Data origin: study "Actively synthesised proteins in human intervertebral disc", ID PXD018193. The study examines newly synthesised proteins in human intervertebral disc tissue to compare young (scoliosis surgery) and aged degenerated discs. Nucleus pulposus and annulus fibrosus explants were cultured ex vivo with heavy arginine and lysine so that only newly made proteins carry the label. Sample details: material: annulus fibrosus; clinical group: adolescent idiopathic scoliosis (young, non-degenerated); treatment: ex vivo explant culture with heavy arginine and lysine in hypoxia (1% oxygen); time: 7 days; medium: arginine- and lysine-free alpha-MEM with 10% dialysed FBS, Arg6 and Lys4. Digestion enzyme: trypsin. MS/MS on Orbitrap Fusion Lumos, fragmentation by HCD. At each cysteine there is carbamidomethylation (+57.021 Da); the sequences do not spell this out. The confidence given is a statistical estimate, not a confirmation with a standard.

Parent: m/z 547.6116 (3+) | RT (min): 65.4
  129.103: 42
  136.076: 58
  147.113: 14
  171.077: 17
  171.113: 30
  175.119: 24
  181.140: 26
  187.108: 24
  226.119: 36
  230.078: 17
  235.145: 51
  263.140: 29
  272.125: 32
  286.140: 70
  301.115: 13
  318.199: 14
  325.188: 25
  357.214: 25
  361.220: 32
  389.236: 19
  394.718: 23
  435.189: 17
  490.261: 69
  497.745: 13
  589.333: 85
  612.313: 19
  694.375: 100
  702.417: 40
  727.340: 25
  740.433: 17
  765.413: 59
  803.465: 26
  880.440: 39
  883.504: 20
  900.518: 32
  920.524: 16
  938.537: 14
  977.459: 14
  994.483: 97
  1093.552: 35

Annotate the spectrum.
y1 = 181.140, y2 = 318.199, y3 = 389.236, y6 = 694.375, y7 = 765.413, y8 = 880.440, y9 = 994.483, y9++ = 497.745, y10 = 1093.552, b2 = 171.113, b3 = 286.140, y9-NH3 = 977.459, y13-NH3++ = 727.340, int(ND) = 230.078, int(VY-CO) = 235.145, int(VY) = 263.140, int(GDV) = 272.125, int(NDA) = 301.115, int(GDVY) = 435.189, immonium Y = 136.076

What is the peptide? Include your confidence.
LGDVYVNDAFGTAHR(+6.02)
Estimated confidence: almost certain

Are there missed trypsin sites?
None were missed.